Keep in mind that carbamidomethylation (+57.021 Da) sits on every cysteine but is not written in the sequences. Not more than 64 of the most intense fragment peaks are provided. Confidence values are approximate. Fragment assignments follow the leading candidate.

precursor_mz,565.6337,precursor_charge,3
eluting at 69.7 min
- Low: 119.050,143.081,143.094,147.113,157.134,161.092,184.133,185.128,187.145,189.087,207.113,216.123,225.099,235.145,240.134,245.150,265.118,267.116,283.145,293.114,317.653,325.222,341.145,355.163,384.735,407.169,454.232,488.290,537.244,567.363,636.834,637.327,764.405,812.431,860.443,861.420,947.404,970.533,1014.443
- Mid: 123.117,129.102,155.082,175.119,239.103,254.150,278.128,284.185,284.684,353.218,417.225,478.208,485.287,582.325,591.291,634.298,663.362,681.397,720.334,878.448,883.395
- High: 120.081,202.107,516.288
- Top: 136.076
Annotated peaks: 120.081 is imm F | 136.076 is imm Y | 161.092 is a2 | 175.119 is y1 | 189.087 is b2 | 254.150 is internal-PGV | 353.218 is internal-PGVV | 417.225 is y3 | 516.288 is y4 | 663.362 is y5 | 764.405 is y6 | 860.443 is y7-H2O | 861.420 is y7-NH3 | 878.448 is y7
Sequence: STPGVVYINTFVNQR [firm]
Chemical formula: C76H119N21O23; Monoisotopic mass: 1693.8788 Da; Share of listed intensity explained: 36%; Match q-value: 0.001; Source protein: Serine type protease, similar to Protease Do-like 1, chloroplast (Esi_0142_0050, D7FK95); Species: Ectocarpus siliculosus; Observed mass: 1693.879 Da

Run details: This sample is of Ectocarpus siliculosus origin. Recorded for this sample: strain: Ec32; material: histones from isolated nuclei; extract: acid-extracted histones, SDS-PAGE gel band, protease digest. The protein sample was treated with trypsin for digestion. The mass spectrometer used was Q Exactive HF-X, with HCD as the fragmentation method.